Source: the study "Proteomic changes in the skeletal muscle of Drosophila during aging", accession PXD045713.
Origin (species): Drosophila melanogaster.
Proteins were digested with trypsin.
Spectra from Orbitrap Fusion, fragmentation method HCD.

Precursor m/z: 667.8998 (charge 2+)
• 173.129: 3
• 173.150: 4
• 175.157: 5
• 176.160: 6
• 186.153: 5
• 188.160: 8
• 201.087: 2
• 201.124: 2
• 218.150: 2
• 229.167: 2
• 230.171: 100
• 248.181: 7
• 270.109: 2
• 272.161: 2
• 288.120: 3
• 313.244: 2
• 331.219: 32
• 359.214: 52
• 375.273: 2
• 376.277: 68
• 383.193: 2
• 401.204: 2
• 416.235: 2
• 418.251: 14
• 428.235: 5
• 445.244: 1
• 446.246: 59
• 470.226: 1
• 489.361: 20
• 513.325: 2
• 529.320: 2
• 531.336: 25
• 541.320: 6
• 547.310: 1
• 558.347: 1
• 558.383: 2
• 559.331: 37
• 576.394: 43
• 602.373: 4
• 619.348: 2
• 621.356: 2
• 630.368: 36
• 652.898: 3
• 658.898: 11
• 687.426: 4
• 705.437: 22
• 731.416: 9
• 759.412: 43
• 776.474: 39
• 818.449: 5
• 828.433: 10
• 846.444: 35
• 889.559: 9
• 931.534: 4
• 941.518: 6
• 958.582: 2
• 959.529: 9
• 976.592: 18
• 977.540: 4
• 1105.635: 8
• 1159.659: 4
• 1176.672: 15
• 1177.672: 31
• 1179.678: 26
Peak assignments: y1 +K(+229.16) = 376.277; y2 +L = 489.361; y3 +S = 576.394; y4 +E = 705.437; y5 +A = 776.474; y6 +I = 889.559; y7 +S = 976.592; b1 +(+229.16)-E = 359.214; b2 +S = 446.246; b3 +I = 559.331; b4 +A = 630.368; b5 +E = 759.412; b6 +S = 846.444; b7 +L = 959.529; y3-H2O = 558.383; y4-H2O = 687.426; y7-H2O = 958.582; b2-H2O = 428.235; b3-H2O = 541.320; b6-H2O = 828.433; b7-H2O = 941.518; a1 = 331.219; a2 = 418.251; a3 = 531.336; a4 = 602.373; a5 = 731.416; a6 = 818.449; a7 = 931.534; precursor-H2O²⁺ = 658.898; int(SI-CO) = 173.129; int(AE) = 201.087; int(SI) = 201.124; int(AES-H2O) = 270.109; int(SIA) = 272.161; int(AES) = 288.120; int(SIAE) = 401.204; cleaved tag = 230.171
Top hit: (+229.16)-ESIAESLK(+229.16) (0.35); (+229.16)-ESLAESIK(+229.16) (0.30); (+229.16)-ESIAESIK(+229.16) (0.30)
Precursor neutral mass: 1333.785 Da